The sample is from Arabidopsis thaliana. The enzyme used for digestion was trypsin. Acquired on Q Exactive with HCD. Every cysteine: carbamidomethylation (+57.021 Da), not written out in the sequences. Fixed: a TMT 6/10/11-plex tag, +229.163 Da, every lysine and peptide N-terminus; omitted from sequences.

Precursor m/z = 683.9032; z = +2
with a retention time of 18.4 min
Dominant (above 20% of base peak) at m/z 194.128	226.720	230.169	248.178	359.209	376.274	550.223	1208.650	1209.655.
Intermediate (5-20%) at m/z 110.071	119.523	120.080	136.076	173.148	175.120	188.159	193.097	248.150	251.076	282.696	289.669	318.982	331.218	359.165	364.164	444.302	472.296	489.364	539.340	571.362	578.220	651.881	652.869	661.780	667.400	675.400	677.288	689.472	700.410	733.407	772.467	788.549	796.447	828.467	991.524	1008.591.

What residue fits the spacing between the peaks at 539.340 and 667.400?
Taking the difference yields 128.060, in agreement with glutamine (Q), residue mass 128.059.

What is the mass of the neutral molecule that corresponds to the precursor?
(m/z − 1.00728) × 2 = 1365.792 Da.

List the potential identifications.
#1 ELVEQYK (0.99)

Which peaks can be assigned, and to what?
230.169 is tag ion | 376.274 is y1 | 359.209 is b1 | 796.447 is y4 | 700.410 is b4 | 472.296 is b2 | 828.467 is b5 | 136.076 is Imm-Y | 571.362 is b3 | 539.340 is y2 | 667.400 is y3 | 331.218 is a1 | 1008.591 is y6 | 444.302 is a2 | 991.524 is b6 | 675.400 is precursor-NH3²⁺

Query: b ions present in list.
b1, b2, b3, b4, b5 and b6.

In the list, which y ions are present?
y1, y2, y3, y4 and y6.

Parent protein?
Pyruvate, phosphate dikinase 1, chloroplastic (PPDK, O23404), residues 269 to 275; the same sequence is also encoded elsewhere (other genes: 3).

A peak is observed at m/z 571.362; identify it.
That's b3 at m/z 571.362, in other words the first 3 residues (ELV), charge 1+.